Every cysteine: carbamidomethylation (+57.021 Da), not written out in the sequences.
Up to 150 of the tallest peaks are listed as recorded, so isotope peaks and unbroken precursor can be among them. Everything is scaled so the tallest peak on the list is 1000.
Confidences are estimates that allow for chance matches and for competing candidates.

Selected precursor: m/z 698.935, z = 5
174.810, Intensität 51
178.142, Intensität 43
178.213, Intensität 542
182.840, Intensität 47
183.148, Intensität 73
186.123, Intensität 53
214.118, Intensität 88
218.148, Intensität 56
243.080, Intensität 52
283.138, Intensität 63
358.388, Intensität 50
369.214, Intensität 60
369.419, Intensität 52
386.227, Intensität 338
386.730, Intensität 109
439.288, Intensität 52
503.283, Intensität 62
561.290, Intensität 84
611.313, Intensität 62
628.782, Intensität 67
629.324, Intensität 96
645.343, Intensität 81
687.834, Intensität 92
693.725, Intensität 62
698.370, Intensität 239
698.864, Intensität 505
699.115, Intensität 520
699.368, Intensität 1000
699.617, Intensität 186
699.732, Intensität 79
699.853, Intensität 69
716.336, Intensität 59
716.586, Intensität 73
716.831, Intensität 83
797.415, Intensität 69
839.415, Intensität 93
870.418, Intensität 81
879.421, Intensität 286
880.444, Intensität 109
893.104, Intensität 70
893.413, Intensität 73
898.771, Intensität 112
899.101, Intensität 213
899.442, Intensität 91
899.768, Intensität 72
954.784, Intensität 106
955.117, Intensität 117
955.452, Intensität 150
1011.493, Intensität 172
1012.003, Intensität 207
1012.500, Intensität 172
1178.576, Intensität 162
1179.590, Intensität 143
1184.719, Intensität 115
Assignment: QTAISQPASGNTFSHHSMVSMLGK[+114.0429]GFGDVGEAK
Confidence in the match: 0.90
Competing matches: -
Mods: a diglycine remnant of ubiquitin on K24
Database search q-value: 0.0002
Source protein: Ubiquitin-associated protein 2-like (UBAP2L, Q14157)
Residues: 321-353
Protein's organism: Homo sapiens
Neutral mass: 3489.639 Da
Ions assigned: y9+ at 879.421, y11+ at 1178.576, y27+++ 2nd isotope at 955.452, y11+ isotope at 1179.590, y27+++ isotope at 955.117, y27+++ at 954.784, b6+ at 629.324, y10++ at 561.290, y16++ at 870.418, b8+ at 797.415, b3-H2O+ at 283.138, y5+ at 503.283, b6-H2O+ at 611.313, y2+ at 218.148

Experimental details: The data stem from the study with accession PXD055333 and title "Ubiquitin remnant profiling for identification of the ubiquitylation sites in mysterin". Derived from Homo sapiens. Sample conditions: strain: HEK293T; material: cells; genotype: mysterin ATPase mutant (K2426A/K2775A) overexpression; extract: K-ε-GG ubiquitin remnant peptide enrichment. The digest was prepared with trypsin. Recorded with HCD fragmentation (instrument: Orbitrap Fusion Lumos).